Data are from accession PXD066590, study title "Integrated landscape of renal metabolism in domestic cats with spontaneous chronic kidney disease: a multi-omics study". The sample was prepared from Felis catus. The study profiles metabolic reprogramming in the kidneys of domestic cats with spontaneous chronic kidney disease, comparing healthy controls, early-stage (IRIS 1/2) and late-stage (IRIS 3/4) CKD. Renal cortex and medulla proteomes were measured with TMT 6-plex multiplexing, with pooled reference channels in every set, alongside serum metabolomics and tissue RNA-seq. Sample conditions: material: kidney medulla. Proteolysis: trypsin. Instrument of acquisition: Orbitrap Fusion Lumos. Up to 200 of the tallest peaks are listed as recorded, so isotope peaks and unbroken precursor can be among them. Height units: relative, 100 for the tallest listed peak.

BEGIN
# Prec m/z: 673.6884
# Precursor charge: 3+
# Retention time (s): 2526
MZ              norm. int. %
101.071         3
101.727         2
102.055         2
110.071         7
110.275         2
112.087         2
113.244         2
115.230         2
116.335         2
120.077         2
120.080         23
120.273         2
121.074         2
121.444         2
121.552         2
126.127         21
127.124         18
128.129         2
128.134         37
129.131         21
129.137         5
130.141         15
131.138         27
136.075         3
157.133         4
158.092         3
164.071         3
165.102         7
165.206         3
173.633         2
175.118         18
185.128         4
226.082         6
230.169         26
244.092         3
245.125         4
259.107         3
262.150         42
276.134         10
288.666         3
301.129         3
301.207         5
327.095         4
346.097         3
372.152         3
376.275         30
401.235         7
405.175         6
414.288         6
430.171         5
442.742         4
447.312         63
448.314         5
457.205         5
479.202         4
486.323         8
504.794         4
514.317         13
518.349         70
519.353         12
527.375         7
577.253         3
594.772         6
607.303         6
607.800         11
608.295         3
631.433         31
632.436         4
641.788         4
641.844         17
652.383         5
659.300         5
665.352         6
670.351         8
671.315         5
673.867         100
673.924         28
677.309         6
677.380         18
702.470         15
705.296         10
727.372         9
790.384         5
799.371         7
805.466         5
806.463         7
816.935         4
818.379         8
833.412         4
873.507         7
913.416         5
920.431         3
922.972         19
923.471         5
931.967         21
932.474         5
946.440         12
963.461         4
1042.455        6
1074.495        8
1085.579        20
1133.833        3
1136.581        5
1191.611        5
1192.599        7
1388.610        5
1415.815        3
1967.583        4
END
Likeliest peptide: FQEYHIQQNEALAAK[TMT6plex] - secure
Modified residues: a TMT 6/10/11-plex tag on K15 | Calculated mass: 2018.0424 Da | Share of listed intensity explained: 47% | Cleavages seen: 12 of 14
Fragment ions: 376.28 [y1 +K[TMT6plex]] | 447.31 [y2 +A] | 518.35 [y3 +A] | 631.43 [y4 +L] | 702.47 [y5 +A] | 276.13 [b2 +FQ] | 405.18 [b3 +E] | 705.30 [b5 +YH] | 818.38 [b6 +I] | 946.44 [b7 +Q] | 1074.50 [b8 +Q] | 594.77 [b9++ +N] | 659.30 [b10++ +E] | 1388.61 [b11 +A] | 259.11 [b2-NH3] | 790.38 [a6] | 372.15 [int(QNE)] | 430.17 [int(EYH)] | 101.07 [immonium Q] | 102.06 [immonium E] | 110.07 [immonium H] | 120.08 [immonium F] | 136.08 [immonium Y] | 230.17 [tag ion] | 126.13 [tag reporter] | 127.12 [tag reporter] | 128.13 [tag reporter] | 128.13 [tag reporter] | 129.13 [tag reporter] | 129.14 [tag reporter] | 130.14 [tag reporter] | 131.14 [tag reporter] | 448.31 [y2 13C] | 519.35 [y3 13C] | 632.44 [y4 13C]